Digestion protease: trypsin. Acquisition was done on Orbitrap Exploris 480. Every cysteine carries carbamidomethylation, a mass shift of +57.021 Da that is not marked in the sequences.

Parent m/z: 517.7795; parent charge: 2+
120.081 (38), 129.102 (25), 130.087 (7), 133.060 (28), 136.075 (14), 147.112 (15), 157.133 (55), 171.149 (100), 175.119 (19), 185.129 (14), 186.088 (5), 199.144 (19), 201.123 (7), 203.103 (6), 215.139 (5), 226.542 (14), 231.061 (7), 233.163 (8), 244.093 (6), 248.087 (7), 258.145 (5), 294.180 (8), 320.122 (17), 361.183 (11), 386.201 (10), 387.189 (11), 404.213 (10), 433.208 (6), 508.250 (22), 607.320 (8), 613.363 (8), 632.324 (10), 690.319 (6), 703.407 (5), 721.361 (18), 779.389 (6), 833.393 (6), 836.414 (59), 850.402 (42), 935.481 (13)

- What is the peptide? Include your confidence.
  VVGFDIQEK - very high

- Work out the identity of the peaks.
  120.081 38 immonium F
129.102 25 y1-H2O
130.087 7 y1-NH3
133.060 28 ?
136.075 14 ?
147.112 15 y1
157.133 55 ?
171.149 100 a2
175.119 19 ?
185.129 14 ?
186.088 5 ?
199.144 19 b2
201.123 7 ?
203.103 6 ?
215.139 5 ?
226.542 14 ?
231.061 7 ?
233.163 8 ?
244.093 6 ?
248.087 7 ?
258.145 5 y2-H2O
294.180 8 ?
320.122 17 internal GFD
361.183 11 ?
386.201 10 y3-H2O
387.189 11 y3-NH3
404.213 10 y3
433.208 6 internal GFDI
508.250 22 ?
607.320 8 ?
613.363 8 ?
632.324 10 y5
690.319 6 ?
703.407 5 ?
721.361 18 ?
779.389 6 y6
833.393 6 ?
836.414 59 y7
850.402 42 ?
935.481 13 y8
Probable co-eluting peptide: AIENVFGER/2 at m/z 517.77, with y1 175.119, b2 185.129, y3 361.183, y4 508.250, y5 607.320, y6 721.361, y7 850.402